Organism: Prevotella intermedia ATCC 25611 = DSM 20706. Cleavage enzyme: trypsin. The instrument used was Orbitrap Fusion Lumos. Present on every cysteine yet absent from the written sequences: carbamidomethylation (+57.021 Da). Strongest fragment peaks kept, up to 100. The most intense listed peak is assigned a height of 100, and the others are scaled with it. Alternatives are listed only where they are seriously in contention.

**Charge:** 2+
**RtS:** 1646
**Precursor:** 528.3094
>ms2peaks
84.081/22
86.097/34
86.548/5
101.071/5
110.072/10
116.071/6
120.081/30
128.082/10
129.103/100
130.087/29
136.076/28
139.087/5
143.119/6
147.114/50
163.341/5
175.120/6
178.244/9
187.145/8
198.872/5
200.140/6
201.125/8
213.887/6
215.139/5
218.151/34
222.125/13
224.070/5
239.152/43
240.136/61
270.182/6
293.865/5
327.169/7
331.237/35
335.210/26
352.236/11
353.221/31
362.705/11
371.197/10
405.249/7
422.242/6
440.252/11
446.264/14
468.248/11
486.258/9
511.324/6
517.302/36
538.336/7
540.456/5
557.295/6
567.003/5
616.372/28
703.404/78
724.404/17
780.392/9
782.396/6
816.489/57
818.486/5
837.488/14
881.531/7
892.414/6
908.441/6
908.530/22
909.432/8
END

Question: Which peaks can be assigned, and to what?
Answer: 147.11 is y1 +K, 218.15 is y2 +A, 331.24 is y3 +L, 446.26 is y4 +D, 517.30 is y5 +A, 616.37 is y6 +V, 703.40 is y7 +S, 816.49 is y8 +L, 240.14 is b2 +[Gln->pyro-Glu]-QK, 353.22 is b3 +L, 440.25 is b4 +S, 129.10 is y1-H2O, 130.09 is y1-NH3, 200.14 is y2-H2O, 201.13 is y2-NH3, 222.13 is b2-H2O, 335.21 is b3-H2O, 422.24 is b4-H2O, 371.20 is internal ADLA, 84.08 is Imm-K-NH3, 86.10 is Imm-L/I, 101.07 is Imm-Q

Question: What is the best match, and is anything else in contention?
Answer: [Gln->pyro-Glu]-QKLSVADLAK
Assignment confidence: firm
Next best: nothing close